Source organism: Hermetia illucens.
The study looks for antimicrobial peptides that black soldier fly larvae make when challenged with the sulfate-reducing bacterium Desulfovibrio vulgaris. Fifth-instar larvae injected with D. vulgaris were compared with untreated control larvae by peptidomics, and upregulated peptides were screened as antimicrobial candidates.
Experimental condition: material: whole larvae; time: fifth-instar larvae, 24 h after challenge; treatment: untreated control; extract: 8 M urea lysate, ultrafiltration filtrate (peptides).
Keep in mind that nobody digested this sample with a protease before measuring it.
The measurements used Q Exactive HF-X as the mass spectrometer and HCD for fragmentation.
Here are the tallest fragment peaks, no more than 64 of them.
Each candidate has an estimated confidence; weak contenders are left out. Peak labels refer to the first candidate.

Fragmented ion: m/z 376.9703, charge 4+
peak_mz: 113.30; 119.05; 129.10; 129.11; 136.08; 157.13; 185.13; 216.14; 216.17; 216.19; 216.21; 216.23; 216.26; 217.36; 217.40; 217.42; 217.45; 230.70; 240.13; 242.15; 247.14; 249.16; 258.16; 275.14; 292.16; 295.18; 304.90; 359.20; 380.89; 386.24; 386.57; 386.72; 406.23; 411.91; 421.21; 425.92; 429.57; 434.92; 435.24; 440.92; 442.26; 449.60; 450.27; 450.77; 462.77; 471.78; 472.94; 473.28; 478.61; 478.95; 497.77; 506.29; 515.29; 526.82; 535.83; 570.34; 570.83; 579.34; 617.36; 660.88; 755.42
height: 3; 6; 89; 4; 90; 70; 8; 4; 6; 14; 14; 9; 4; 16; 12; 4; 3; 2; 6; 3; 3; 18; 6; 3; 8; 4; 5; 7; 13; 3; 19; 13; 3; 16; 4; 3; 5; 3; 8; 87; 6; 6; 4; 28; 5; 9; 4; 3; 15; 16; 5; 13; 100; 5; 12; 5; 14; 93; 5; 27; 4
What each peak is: {"y3+": 359.20, "y4++": 258.16, "y6++": 386.72, "y7++": 450.77, "y8++": 515.29, "y9++": 579.34, "y9+++": 386.57, "y10++": 660.88, "y10+++": 440.92, "y11+++": 478.61, "b2+": 185.13, "y6-NH3+": 755.42, "y7-NH3++": 442.26, "y8-H2O++": 506.29, "y9-H2O++": 570.34, "y9-NH3++": 570.83, "a2+": 157.13, "internal YK": 292.16, "internal KEK": 386.24, "internal YKE": 421.21, "R immonium": 129.11, "Y immonium": 136.08, "y11+++ M+1": 478.95}
Proposed peptide: ALYKEKKERPRS
P(correct): 99%
Modified residues: none; Precursor error: -0.0 ppm; Share of listed intensity explained: 65%; Source protein: Small ribosomal subunit protein uS12 (HERILL_LOCUS11111, A0A7R8UWN8); Species: Hermetia illucens; Order not fixed by the main ion series: K7-E8, P10-S12